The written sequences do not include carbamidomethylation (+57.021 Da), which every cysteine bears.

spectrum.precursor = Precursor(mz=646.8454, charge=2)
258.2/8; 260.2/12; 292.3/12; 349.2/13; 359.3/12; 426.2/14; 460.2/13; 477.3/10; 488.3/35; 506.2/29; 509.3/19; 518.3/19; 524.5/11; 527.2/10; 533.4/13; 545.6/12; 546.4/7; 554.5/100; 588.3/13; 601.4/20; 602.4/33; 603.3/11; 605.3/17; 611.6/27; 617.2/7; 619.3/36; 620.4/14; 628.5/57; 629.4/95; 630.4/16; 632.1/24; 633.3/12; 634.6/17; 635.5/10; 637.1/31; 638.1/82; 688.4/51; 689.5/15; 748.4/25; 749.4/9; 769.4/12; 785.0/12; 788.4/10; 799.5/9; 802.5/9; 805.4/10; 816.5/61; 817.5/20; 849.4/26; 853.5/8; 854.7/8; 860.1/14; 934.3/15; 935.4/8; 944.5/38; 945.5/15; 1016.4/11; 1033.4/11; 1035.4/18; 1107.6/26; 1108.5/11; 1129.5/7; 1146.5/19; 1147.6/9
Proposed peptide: ANYQQSLEVLK 0.99
Chemical formula: C57H93N15O19; Calculated monoisotopic mass: 1291.6772 Da; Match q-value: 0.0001; Measured neutral mass: 1291.676 Da; Stretches of unproven order: none
Peak identities: y2 at 260.2 | b3 at 349.2 | y3 at 359.3 | b4-NH3 at 460.2 | b4 at 477.3 | y4 at 488.3 | y9²⁺ at 554.5 | b5-NH3 at 588.3 | y5 at 601.4 | b5 at 605.3 | y10²⁺ at 611.6 | p-H2O²⁺ at 638.1 | y6 at 688.4 | y6 iso1 at 689.5 | b7-NH3 at 788.4 | y7-NH3 at 799.5 | b7 at 805.4 | y7 at 816.5 | y7 iso1 at 817.5 | b8 at 934.3 | b8 iso1 at 935.4 | y8 at 944.5 | y8 iso1 at 945.5 | b9-NH3 at 1016.4 | b9 at 1033.4 | y9 at 1107.6 | y9 iso1 at 1108.5 | b10-NH3 at 1129.5 | b10 at 1146.5 | b10 iso1 at 1147.6

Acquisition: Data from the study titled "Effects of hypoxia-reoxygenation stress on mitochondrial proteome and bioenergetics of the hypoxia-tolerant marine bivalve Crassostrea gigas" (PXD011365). Sample: Magallana gigas. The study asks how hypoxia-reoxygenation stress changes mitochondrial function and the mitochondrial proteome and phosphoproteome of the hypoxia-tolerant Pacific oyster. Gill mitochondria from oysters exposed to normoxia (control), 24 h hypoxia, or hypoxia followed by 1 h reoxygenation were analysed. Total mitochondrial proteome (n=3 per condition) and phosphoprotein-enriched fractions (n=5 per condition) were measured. Protease: trypsin. Fragment masses are of low resolution, good to about 0.5 m/z.